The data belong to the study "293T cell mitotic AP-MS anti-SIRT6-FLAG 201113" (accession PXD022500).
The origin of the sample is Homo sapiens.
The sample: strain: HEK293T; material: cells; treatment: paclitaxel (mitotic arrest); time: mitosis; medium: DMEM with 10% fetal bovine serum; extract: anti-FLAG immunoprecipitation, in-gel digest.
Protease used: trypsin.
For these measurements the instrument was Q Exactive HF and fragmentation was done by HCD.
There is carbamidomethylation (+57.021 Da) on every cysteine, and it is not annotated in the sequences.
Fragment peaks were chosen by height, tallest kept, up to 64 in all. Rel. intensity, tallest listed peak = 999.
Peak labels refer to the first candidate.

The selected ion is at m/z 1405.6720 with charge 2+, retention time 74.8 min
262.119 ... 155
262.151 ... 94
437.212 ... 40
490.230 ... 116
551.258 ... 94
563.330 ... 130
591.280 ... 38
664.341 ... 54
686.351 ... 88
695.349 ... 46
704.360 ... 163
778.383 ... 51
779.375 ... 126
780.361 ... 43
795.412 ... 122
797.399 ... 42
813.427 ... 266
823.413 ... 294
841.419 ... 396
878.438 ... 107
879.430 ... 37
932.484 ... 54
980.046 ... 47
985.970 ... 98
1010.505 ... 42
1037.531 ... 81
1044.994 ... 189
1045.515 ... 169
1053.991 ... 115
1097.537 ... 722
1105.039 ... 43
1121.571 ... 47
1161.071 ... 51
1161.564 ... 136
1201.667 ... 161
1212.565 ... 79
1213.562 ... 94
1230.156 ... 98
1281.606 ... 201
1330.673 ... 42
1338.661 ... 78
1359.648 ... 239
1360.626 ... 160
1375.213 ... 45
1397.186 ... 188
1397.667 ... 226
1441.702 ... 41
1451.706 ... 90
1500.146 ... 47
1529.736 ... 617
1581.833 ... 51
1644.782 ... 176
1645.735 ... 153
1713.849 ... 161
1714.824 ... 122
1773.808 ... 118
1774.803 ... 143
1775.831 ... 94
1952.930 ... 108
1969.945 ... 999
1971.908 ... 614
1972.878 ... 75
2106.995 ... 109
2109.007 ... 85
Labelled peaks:
y4: 563.330
y8: 1010.505
y9: 1097.537
y10: 1212.565
y11: 1359.648
y13: 1529.736
y14: 1644.782
y15: 1773.808
y17: 1969.945
y18: 2106.995
y18^2: 1053.991
y20^2: 1161.071
b2: 262.119
b4: 490.230
b6: 704.360
b7: 841.419
b9: 1037.531
b11: 1281.606
b13: 1451.706
b18: 1971.908
y18-H2O^2: 1044.994
b6-H2O: 686.351
b7-H2O: 823.413
a7: 813.427
y20^2 isotope: 1161.564
y10 isotope: 1213.562
y15 isotope: 1774.803
Peptide: FNLDLTHPVEDGIFDSGNFEQFLR
Assignment confidence: 0.99
Alternatives: -
Mods: none | Monoisotopic mass: 2809.3348 Da | Precursor error: -1.9 ppm | Explained intensity: 66% | Bond coverage: 13 of 23 | From protein: Ribosomal protein eL22-like (RPL22L1, Q6P5R6) | Organism: Homo sapiens